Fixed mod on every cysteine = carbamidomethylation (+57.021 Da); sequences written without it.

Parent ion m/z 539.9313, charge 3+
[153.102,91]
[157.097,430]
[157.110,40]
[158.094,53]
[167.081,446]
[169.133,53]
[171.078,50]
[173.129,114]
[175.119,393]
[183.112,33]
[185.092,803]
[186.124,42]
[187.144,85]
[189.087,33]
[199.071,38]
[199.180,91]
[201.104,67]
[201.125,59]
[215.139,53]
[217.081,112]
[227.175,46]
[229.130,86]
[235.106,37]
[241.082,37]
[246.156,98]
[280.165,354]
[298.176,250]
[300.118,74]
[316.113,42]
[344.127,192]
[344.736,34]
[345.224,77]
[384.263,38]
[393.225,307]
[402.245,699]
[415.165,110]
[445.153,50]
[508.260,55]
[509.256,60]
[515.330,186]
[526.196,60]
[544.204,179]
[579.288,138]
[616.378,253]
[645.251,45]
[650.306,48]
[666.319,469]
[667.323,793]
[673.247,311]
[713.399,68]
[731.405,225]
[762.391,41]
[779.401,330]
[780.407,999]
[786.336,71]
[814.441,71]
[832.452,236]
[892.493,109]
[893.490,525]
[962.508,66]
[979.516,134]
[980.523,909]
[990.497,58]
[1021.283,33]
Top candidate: PMDAEEITDTLGVAR (confident, 99%)
Elemental formula: C67H112N18O26S | Calculated monoisotopic mass: 1616.7716 Da | Precursor error: +0.3 ppm | Bond coverage: 12 of 14 | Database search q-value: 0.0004 | From protein: HTH-type transcriptional regulator (Rmet_3853, Q1LGK5) | Protein positions: 46-60 | Organism: Cupriavidus metallidurans | Precursor neutral mass: 1616.772 Da | Residues whose order the peaks leave open: P1-D3
Fragment matches:
| m/z | ion |
|---|---|
| 175.12 | y1 |
| 246.16 | y2 |
| 345.22 | y3 |
| 402.25 | y4 |
| 515.33 | y5 |
| 616.38 | y6 |
| 731.41 | y7 |
| 832.45 | y8 |
| 344.13 | b3 |
| 415.17 | b4 |
| 544.20 | b5 |
| 673.25 | b6 |
| 786.34 | b7 |
| 157.11 | y1-H2O |
| 158.09 | y1-NH3 |
| 229.13 | y2-NH3 |
| 713.40 | y7-H2O |
| 814.44 | y8-H2O |
| 526.20 | b5-H2O |
| 201.10 | a2 |
| 645.25 | a6 |
| 316.11 | internal DAE |
| 445.15 | internal DAEE |

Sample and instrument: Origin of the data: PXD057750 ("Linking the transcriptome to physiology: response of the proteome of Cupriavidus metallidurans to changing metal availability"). The biological source of the sample is Cupriavidus metallidurans CH34. The enzyme used for digestion was trypsin. The measurements used Orbitrap Exploris 480 as the mass spectrometer and HCD for fragmentation.